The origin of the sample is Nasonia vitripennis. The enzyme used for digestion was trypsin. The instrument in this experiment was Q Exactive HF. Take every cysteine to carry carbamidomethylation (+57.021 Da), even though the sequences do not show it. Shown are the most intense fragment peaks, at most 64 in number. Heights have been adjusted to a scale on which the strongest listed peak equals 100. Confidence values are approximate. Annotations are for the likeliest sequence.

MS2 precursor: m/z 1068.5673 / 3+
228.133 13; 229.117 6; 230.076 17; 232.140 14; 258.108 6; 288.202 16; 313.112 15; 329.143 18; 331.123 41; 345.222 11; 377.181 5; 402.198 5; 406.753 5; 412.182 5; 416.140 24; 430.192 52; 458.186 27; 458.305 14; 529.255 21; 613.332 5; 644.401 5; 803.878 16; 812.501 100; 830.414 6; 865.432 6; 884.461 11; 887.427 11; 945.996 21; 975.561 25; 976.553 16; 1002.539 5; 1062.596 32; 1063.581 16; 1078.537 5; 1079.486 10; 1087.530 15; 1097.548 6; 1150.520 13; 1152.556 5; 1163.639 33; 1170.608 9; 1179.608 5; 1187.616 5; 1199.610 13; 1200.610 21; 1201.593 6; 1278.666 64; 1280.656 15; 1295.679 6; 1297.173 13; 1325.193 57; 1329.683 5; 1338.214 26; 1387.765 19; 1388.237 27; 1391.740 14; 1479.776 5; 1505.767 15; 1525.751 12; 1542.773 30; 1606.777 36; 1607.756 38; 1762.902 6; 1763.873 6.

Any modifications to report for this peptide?
No reportable modification.

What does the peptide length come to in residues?
Number of residues: 29.

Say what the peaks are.
- y2, 232.140
- y3, 345.222
- y4, 458.305
- y6, 644.401
- y8, 812.501
- y8++, 406.753
- y9, 975.561
- y10, 1062.596
- y11, 1163.639
- y12, 1278.666
- y13, 1391.740
- y14, 1505.767
- y16, 1762.902
- y17++, 945.996
- y18++, 1002.539
- y21++, 1187.616
- y24++, 1338.214
- y25++, 1387.765
- b3, 331.123
- b4, 430.192
- b5, 529.255
- b8, 830.414
- b10, 1087.530
- b11, 1200.610
- b23++, 1280.656
- y24-NH3++, 1329.683
- b3-H2O, 313.112
- b4-H2O, 412.182
- b12-H2O, 1295.679
- a4, 402.198
- QV internal, 228.133
- ID internal, 229.117
- QE internal, 258.108

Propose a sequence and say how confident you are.
DSQVVSTLQEIIKEQNIDTSYPASVIIGR
Assignment confidence: confident

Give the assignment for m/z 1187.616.
The peak at m/z 1187.616 is the ion y21++, which here means the last 21 residues (QEIIKEQNIDTSYPASVIIGR), charge 2+.

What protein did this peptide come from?
Phosphoacetylglucosamine mutase (100117559, A0A7M7IQB0), residues 108 to 136.

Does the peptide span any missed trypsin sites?
Missed cleavages: 1; C-terminal to K13.